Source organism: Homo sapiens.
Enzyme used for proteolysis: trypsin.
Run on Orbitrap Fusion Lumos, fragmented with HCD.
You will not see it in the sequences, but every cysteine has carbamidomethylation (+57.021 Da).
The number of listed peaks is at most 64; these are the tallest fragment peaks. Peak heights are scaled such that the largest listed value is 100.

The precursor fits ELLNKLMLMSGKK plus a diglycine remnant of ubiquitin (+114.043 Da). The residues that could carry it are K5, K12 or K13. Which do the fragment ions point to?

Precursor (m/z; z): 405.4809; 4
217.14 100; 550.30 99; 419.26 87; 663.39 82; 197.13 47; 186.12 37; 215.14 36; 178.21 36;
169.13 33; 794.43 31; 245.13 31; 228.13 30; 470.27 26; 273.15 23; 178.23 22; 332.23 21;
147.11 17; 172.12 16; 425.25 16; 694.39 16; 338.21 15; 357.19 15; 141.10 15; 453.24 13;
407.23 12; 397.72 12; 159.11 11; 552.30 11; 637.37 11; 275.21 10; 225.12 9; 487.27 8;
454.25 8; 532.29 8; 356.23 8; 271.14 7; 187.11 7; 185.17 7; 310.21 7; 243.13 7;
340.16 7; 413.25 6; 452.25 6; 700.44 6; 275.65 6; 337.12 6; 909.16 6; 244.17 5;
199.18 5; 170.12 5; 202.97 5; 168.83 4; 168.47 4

K5 is the modified position, so the peptide reads ELLNK[+114.0429]LMLMSGKK. What is seen for y4 at 419.26, y5 at 550.30 and y6 at 663.39 fits K5 and does not fit K12. y4 at 419.26, y5 at 550.30 and y6 at 663.39 will fit K5 but will not fit K13.

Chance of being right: 99%
Peaks accounted for:
217.14 internal-LM-28
550.30 y5
419.26 y4
663.39 y6
186.12 internal-GK
215.14 a2
794.43 y7
245.13 internal-LM
228.13 internal-LN
470.27 internal-LNK[+114.0429]
273.15 internal-SGK
332.23 y3
147.11 y1
694.39 b5-18
338.21 b3-18
357.19 internal-NK[+114.0429]
397.72 y7(2+)
275.21 y2
225.12 b2-18
454.25 y8(2+)
532.29 y5-18
356.23 internal-K[+114.0429]L
243.13 b2
452.25 b4-18
275.65 y5(2+)